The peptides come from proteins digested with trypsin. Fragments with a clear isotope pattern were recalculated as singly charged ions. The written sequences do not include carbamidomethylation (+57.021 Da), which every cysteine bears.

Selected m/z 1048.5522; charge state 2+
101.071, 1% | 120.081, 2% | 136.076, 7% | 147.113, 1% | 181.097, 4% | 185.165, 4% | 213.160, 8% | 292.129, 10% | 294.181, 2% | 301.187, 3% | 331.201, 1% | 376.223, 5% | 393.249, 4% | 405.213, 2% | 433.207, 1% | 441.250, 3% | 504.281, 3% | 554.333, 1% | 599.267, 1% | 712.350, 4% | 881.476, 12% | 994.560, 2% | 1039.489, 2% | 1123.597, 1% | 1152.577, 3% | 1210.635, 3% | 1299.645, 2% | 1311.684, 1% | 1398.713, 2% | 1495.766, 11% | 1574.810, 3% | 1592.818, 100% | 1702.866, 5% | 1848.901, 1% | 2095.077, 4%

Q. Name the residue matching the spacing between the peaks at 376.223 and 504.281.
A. For a gap of 128.058, the match is glutamine (Q), with residue mass 128.059.

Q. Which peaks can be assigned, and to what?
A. {"y1 +K": 147.113, "y2 +F": 294.181, "y3 +F": 441.250, "y4 +I": 554.333, "y7 +PTE": 881.476, "y8 +I": 994.560, "y9 +E": 1123.597, "y10 +S": 1210.635, "y11 +T": 1311.684, "y12 +S": 1398.713, "y13 +P": 1495.766, "y14 +P": 1592.818, "b2 +VL": 213.160, "b3 +Y": 376.223, "b4 +Q": 504.281, "y14-H2O": 1574.810, "y15-H2O": 1702.866, "a2": 185.165, "int YQ": 292.129, "int LYQ": 405.213, "int PPSTSE": 599.267, "immonium Q": 101.071, "immonium F": 120.081, "immonium Y": 136.076}

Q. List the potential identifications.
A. VLYQPPSTSEIPTEIFFK
Conf.: confident, 99%

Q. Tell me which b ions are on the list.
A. b2, b3 and b4.

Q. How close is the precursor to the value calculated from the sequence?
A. The expected m/z is 1048.5512, making the error +1.0 ppm.

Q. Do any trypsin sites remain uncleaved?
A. Missed cleavages: none.

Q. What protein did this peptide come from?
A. NAD(P)H-quinone oxidoreductase subunit K, chloroplastic (ndhK, Q3C1J8, Nicotiana sylvestris), residues 196 to 213 (not unique: other genes encoding it, 1).